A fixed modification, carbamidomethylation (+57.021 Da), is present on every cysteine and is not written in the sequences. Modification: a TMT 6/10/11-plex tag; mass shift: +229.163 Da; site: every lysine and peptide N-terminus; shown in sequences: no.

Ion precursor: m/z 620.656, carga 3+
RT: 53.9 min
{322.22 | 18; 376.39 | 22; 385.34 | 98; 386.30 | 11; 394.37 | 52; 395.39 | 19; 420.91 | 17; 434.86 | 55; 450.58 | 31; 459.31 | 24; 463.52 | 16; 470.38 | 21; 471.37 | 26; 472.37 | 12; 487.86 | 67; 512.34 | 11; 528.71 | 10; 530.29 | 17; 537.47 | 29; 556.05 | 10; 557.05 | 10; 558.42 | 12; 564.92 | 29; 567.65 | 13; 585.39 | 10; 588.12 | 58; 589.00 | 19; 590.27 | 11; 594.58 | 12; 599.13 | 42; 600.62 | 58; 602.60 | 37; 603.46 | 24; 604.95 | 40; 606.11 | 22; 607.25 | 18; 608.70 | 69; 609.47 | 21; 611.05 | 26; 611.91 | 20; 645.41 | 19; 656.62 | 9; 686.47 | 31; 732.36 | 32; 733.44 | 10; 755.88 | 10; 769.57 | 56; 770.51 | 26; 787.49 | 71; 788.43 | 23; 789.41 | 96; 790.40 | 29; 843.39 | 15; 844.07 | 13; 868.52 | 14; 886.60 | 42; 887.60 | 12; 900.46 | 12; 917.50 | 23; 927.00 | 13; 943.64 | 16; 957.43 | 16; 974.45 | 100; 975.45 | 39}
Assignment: IQSQTVGQGSDAHFR
Probability correct: 0.99
Modified residues: only the fixed ones | Molecular formula: C76[13C]4H127N24[15N]O26 | Intensity explained: 52% | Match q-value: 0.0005 | Precursor neutral mass: 1858.946 Da | Order taken from the database: I1-Q2
Identified fragments: 322.22: y2; 459.31: y3; 530.29: y4; 645.41: y5; 732.36: y6; 789.41: y7; 917.50: y8; 974.45: y9; 487.86: y9²⁺; 537.47: y10²⁺; 588.12: y11²⁺; 471.37: b2; 558.42: b3; 686.47: b4; 787.49: b5; 886.60: b6; 943.64: b7; 564.92: b9²⁺; 608.70: b10²⁺; 843.39: b14²⁺; 512.34: y4-H2O; 900.46: y8-NH3; 868.52: b6-H2O; 556.05: b9-H2O²⁺; 733.44: y6 iso1; 788.43: b5 iso1; 790.40: y7 iso1; 887.60: b6 iso1; 975.45: y9 iso1

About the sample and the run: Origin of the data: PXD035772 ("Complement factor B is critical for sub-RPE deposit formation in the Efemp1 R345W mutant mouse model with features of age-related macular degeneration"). This sample is of Mus musculus origin. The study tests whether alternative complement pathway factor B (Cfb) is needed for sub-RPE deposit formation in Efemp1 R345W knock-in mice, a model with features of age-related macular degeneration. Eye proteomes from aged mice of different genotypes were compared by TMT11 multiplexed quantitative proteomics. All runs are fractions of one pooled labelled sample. The protein sample was treated with trypsin for digestion. Instrument: Orbitrap Fusion Lumos, CID. MS2 resolution: low (0.5 m/z tolerance).